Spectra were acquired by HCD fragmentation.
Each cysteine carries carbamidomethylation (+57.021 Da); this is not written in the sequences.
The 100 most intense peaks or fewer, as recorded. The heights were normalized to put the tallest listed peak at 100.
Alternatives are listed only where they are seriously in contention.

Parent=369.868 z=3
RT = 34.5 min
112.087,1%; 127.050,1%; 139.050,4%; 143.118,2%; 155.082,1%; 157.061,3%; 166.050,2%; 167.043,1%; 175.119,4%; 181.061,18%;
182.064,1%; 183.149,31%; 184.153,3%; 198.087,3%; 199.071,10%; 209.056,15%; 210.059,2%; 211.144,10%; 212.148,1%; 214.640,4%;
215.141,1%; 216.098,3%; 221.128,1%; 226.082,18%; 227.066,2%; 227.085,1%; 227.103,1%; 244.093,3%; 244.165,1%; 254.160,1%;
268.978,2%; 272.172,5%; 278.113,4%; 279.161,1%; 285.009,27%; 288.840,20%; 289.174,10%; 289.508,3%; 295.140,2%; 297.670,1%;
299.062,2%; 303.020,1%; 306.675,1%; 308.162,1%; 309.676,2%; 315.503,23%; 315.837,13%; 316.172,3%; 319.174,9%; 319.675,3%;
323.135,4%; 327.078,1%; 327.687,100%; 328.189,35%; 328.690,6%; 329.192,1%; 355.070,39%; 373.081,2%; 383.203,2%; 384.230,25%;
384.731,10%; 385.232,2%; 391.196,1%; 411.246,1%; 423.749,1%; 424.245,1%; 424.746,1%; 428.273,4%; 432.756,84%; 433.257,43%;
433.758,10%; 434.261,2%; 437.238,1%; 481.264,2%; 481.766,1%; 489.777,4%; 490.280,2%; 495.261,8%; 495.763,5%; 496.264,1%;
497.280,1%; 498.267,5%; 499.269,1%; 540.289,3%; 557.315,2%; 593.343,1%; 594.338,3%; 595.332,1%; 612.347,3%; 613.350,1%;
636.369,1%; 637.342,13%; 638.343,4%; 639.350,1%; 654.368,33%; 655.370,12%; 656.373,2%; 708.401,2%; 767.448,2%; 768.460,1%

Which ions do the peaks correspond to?
R-NH3 immonium	112.087
y1	175.119
int(PL-CO)	183.149
int(PL-CO) isotope	184.153
int(PL)	211.144
int(PL) isotope	212.148
y3++	214.640
y3++ isotope	215.141
a2	216.098
b2-H2O	226.082
b2-NH3	227.066
b2-H2O isotope	227.085
int(PE)	227.103
b2	244.093
y2-H2O	254.160
y2	272.172
y4++	279.161
y7+++	288.840
y7+++ isotope	289.174
y7+++ 2nd isotope	289.508
y5-NH3++	319.174
y5-NH3++ isotope	319.675
b3-H2O	323.135
y5++	327.687
y5++ isotope	328.189
y5++ 2nd isotope	328.690
y5++ 3rd isotope	329.192
int(PER)	383.203
y6++	384.230
y6++ isotope	384.731
y6++ 2nd isotope	385.232
y3-NH3	411.246
y7-H2O++	423.749
y7-NH3++	424.245
y7-NH3++ isotope	424.746
y3	428.273
y7++	432.756
y7++ isotope	433.257
y7++ 2nd isotope	433.758
y7++ 3rd isotope	434.261
int(PLPE)	437.238
y8-NH3++	481.264
y8-NH3++ isotope	481.766
y8++	489.777
y8++ isotope	490.280
y4-NH3	540.289
y4	557.315
int(PLPER)	593.343
y5-NH3	637.342
y5-NH3 isotope	638.343
y5-NH3 2nd isotope	639.350
y5	654.368
y5 isotope	655.370
y5 2nd isotope	656.373
y6	767.448

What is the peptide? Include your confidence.
1. ENPLPERPR (confident)